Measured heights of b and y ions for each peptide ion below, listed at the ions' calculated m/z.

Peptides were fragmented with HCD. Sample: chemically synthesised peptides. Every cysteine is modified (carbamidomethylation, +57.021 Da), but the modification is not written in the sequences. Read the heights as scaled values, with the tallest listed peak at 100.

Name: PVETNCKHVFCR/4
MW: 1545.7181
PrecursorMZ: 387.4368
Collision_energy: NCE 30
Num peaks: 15
175.119 62 y1
197.128 41 b2
322.820 6 b8+++
326.171 22 b3
335.150 41 y2
359.676 32 y5++
423.724 14 y6++
427.219 7 b4
482.218 100 y3
503.739 45 y7++
560.761 13 y8++
581.286 63 y4
611.284 19 y9++
675.806 8 y10++
718.345 76 y5

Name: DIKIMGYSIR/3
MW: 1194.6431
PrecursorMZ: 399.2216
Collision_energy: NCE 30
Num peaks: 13
175.119 37 y1
188.121 3 y3++
229.118 5 b2
288.203 20 y2
357.213 10 b3
375.235 100 y3
470.297 25 b4
484.273 10 y8++
538.298 19 y4
595.320 65 y5
658.359 8 b6
726.360 29 y6
839.444 17 y7

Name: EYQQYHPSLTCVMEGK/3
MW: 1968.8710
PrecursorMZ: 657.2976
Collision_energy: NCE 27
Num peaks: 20
147.113 15 y1
204.134 30 y2
293.113 11 b2
333.177 18 y3
362.162 12 y6++
412.686 13 y7++
421.172 10 b3
464.217 28 y4
561.270 51 y10++
563.286 32 y5
629.800 83 y11++
711.331 65 y12++
723.316 54 y6
775.361 90 y13++
824.364 44 y7
839.390 72 y14++
937.448 16 y8
1024.480 13 y9
1121.533 100 y10
1258.592 13 y11